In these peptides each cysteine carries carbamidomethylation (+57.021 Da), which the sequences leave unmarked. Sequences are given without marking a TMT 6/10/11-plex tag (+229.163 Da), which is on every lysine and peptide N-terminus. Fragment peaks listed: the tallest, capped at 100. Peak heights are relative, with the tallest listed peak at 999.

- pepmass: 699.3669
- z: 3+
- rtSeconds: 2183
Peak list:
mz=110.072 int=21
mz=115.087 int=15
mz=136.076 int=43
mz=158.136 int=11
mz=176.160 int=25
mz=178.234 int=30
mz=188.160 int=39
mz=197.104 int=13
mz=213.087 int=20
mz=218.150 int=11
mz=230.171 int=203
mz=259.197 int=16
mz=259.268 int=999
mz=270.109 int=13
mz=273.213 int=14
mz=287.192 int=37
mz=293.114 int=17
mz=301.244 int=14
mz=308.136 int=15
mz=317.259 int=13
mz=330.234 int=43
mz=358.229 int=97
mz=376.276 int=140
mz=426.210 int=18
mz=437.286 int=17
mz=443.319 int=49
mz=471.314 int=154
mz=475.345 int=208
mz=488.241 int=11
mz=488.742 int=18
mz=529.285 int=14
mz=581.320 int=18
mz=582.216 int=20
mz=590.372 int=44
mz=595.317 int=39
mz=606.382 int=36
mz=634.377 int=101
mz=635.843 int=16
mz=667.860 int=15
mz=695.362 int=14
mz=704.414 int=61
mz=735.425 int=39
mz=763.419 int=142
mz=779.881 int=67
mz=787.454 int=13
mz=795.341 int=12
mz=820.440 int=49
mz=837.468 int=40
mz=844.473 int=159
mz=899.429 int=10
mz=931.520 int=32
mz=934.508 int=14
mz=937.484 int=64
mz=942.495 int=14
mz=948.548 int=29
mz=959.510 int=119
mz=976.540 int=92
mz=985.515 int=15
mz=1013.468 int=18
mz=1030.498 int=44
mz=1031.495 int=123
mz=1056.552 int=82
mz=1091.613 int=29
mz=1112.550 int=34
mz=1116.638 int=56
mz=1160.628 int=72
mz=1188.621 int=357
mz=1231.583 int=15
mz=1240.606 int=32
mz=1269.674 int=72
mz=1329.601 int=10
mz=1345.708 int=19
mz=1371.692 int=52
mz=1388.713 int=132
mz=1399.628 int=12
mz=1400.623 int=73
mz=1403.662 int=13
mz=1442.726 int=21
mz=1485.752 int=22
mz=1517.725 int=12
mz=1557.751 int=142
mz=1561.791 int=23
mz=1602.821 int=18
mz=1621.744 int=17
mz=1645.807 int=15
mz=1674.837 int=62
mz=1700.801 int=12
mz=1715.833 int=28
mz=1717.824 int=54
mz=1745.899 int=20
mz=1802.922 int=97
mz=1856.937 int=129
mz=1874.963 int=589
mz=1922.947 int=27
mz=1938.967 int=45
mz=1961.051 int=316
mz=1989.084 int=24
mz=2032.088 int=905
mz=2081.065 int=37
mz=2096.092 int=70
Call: GAIYEGRPN(deam)GM(ox)NDVK
Probability: 98%
PTMs: deamidation on N9 and oxidation on M11
Elemental formula: C84[13C]8H148N22[15N]2O29S
Calculated monoisotopic mass: 2095.0774 Da
Error: +0.7 ppm
Intensity explained: 37%
From protein: Bifunctional malic/malolactic enzyme (ytsJ, O34962)
Position in protein: 218-232
Species: Bacillus subtilis
Measured neutral mass: 2095.079 Da
Fragment ions:
m/z 376.276: y1
m/z 475.345: y2
m/z 590.372: y3
m/z 704.414: y4
m/z 287.192: b1
m/z 358.229: b2
m/z 471.314: b3
m/z 634.377: b4
m/z 763.419: b5
m/z 820.440: b6
m/z 976.540: b7
m/z 1188.621: b9
m/z 1621.744: b13
m/z 787.454: y5-CH4SO
m/z 844.473: y6-CH4SO
m/z 1056.552: y8-CH4SO
m/z 1269.674: y10-CH4SO
m/z 1561.791: y12-CH4SO
m/z 1745.899: y14-CH4SO
m/z 959.510: b7-NH3
m/z 1442.726: b12-CH4SO
m/z 1557.751: b13-CH4SO
m/z 259.197: a1
m/z 330.234: a2
m/z 443.319: a3
m/z 606.382: a4
m/z 735.425: a5
m/z 948.548: a7
m/z 1160.628: a9
m/z 2096.092: precursor
m/z 270.109: int PN(deam)G
m/z 426.210: int GRPN(deam)
m/z 136.076: imm. Y
m/z 230.171: intact tag

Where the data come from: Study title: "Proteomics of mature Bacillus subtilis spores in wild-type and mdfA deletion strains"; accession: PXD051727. Derived from Bacillus subtilis PY79. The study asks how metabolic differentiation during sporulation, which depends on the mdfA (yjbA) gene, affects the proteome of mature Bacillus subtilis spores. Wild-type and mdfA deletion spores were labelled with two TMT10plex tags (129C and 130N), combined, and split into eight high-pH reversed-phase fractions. Protein digestion was performed with trypsin. Run on Orbitrap Fusion.